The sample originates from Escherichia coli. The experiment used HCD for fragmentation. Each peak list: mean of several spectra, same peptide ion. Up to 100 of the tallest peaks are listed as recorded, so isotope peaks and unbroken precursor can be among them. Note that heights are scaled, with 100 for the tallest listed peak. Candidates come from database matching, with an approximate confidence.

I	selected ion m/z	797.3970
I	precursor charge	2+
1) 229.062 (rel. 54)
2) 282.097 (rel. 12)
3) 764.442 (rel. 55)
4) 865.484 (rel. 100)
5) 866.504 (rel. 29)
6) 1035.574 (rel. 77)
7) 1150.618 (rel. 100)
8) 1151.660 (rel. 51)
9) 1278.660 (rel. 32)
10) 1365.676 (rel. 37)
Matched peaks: 1150.618 -> y10+ | 865.484 -> y7+ | 1035.574 -> y9+ | 764.442 -> y6+ | 1365.676 -> y12+ | 1278.660 -> y11+
Leading candidate: NNSQDGLTFTDLLR (fairly confident)
Elemental formula: C67H108N20O25; Theoretical neutral mass: 1592.7794 Da; Matched intensity: 73%; Bond coverage: 6 of 13; Source protein: Purine nucleoside transporter (punC, P37597); Location: 188-201; Organism: Escherichia coli; Residues whose order the peaks leave open: G6-L7, F9-R14